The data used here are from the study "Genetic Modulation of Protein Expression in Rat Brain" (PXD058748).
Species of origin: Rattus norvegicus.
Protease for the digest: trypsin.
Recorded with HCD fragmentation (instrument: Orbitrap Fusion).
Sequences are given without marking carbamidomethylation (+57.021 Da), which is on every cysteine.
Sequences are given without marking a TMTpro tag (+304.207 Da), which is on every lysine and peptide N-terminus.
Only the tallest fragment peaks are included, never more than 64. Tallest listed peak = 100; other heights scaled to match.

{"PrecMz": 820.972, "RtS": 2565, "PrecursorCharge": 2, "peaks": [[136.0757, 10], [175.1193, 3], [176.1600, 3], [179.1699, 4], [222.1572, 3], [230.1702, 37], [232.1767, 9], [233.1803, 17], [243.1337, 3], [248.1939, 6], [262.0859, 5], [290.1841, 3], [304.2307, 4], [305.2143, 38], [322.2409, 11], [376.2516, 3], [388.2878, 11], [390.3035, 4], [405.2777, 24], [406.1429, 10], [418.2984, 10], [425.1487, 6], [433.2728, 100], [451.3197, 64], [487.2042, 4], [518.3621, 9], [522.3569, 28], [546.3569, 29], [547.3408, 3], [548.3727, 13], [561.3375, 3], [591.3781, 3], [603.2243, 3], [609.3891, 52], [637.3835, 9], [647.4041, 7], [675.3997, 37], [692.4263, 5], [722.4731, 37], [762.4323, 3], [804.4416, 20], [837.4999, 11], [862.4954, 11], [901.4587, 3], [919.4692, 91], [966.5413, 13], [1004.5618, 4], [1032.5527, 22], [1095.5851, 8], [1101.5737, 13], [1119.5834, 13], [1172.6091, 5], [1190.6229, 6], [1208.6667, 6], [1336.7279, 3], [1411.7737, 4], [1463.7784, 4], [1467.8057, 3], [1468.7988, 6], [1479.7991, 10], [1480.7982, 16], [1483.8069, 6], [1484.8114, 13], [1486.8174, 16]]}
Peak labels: 451.3197 y1 +K; 522.3569 y2 +A; 609.3891 y3 +S; 722.4731 y4 +I; 837.4999 y5 +D; 966.5413 y6 +E; 1095.5851 y7 +E; 1208.6667 y8 +L; 433.2728 b1 +Q; 546.3569 b2 +L; 675.3997 b3 +E; 804.4416 b4 +E; 919.4692 b5 +D; 1032.5527 b6 +I; 1119.5834 b7 +S; 1190.6229 b8 +A; 591.3781 y3-H2O; 901.4587 b5-H2O; 1101.5737 b7-H2O; 1172.6091 b8-H2O; 405.2777 a1; 518.3621 a2; 647.4041 a3; 1004.5618 a6; 243.1337 LE internal; 487.2042 LEED internal; 305.2143 intact tag
Candidate: QLEEDISAK (confidence 99%)
Theoretical neutral mass: 1639.9278 Da
Bonds covered: 8 of 8
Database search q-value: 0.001
Observed mass: 1639.929 Da
Order not shown by the fragments: none